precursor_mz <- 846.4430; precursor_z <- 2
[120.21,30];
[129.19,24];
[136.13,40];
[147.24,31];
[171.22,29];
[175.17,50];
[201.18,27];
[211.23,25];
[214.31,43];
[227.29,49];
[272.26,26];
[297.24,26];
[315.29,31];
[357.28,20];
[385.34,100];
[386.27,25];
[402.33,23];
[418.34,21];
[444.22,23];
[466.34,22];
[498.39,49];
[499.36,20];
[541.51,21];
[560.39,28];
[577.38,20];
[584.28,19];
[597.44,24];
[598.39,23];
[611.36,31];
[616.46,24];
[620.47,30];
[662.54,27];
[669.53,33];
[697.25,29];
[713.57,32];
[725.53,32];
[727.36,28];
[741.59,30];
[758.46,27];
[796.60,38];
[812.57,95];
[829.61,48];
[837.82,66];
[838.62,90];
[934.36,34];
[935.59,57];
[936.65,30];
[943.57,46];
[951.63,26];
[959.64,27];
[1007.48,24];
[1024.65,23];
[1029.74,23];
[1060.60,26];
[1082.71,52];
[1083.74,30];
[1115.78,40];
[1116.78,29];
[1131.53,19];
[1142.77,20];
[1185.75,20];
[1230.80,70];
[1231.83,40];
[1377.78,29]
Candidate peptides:
#1 VNTFDGDFAQVLPLR | 99%
Mods: none
Monoisotopic mass: 1690.8679 Da
Precursor mass error: +2.1 ppm
Explained intensity: 39%
Cleavages seen: 11 of 14
Neutral mass: 1690.871 Da
Residues whose order the peaks leave open: V1-N2, G6-D7, P13-L14
Fragment ions:
m/z 175.17: y1
m/z 385.34: y3
m/z 498.39: y4
m/z 597.44: y5
m/z 725.53: y6
m/z 796.60: y7
m/z 943.57: y8
m/z 1115.78: y10
m/z 1230.80: y11
m/z 1377.78: y12
m/z 214.31: b2
m/z 315.29: b3
m/z 577.38: b5
m/z 297.24: b3-H2O
m/z 444.22: b4-H2O
m/z 560.39: b5-NH3
m/z 837.82: parent-H2O²⁺
m/z 120.21: imm(F)
m/z 386.27: y3 M+1
m/z 499.36: y4 M+1
m/z 1116.78: y10 M+1
m/z 1231.83: y11 M+1

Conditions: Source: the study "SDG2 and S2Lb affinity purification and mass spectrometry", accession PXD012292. Source organism: Arabidopsis thaliana. Sample conditions: material: seedlings; time: 10 days old. Digestion: trypsin. Spectra from Orbitrap Fusion. Low-resolution MS/MS; allow 0.5 m/z on fragment masses.